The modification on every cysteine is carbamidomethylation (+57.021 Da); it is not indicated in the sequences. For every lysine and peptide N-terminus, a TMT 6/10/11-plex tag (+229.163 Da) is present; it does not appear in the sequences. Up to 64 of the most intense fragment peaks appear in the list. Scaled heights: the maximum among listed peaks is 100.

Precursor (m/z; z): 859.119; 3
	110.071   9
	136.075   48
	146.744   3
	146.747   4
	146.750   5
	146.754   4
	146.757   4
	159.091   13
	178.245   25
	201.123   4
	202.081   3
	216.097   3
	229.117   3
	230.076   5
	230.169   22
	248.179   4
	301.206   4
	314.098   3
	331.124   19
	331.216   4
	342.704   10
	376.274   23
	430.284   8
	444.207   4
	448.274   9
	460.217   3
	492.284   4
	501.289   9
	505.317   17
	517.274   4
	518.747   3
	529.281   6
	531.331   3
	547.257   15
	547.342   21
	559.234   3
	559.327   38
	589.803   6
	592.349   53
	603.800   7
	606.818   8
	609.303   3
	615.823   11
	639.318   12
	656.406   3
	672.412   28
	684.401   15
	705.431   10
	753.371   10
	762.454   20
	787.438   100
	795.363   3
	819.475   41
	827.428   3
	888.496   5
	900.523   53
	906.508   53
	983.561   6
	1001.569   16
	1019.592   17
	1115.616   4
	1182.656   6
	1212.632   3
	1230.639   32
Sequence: TVEIN[Deamidated]LTNDYYLSGGLSEK
ID confidence: 0.99
Modifications: deamidation on N5
Chemical formula: C109[13C]8H185N23[15N]2O39
Share of listed intensity explained: 74%
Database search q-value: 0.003
Residues the ladder does not order: none
Assigned peaks: 787.438 [b5]; 592.349 [y3]; 900.523 [b6]; 906.508 [y7]; 136.075 [imm Y]; 819.475 [y6]; 559.327 [b3]; 1230.639 [b9]; 672.412 [b4]; 376.274 [y1]; 230.169 [whole tag]; 762.454 [y5]; 331.124 [TND internal]; 1019.592 [y8]; 505.317 [y2]; 1001.569 [b7]; 705.431 [y4]; 501.289 [y8-H2O^2]; 430.284 [b2]; 983.561 [b7-H2O]; 1182.656 [y9]; 230.076 [ND internal]; 888.496 [y7-H2O]; 331.216 [b1]; 1115.616 [b8]; 201.123 [LS internal]; 444.207 [N[Deamidated]LTN internal]; 202.081 [SGG internal]; 229.117 [VE internal]; 531.331 [a3]; 216.097 [TN internal]; 1212.632 [b9-H2O]

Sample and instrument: The study asks whether the schizophrenia-associated A391T variant of the manganese transporter SLC39A8 changes protein N-glycosylation in the brain, using homozygous knock-in mice compared with wild type. Cortex N-glycopeptides from several mice were enriched, TMT-labelled, pooled and fractionated by high-pH reversed phase. These runs are fractions of one multiplexed pool. Experimental condition: organism: Mus musculus; material: cerebral cortex; time: adult; extract: N-glycopeptides (HILIC and multi-lectin enrichment, PNGase F deglycosylated); fraction: 8. For digestion, trypsin was used. MS instrument: Orbitrap Fusion Lumos | fragmentation: HCD.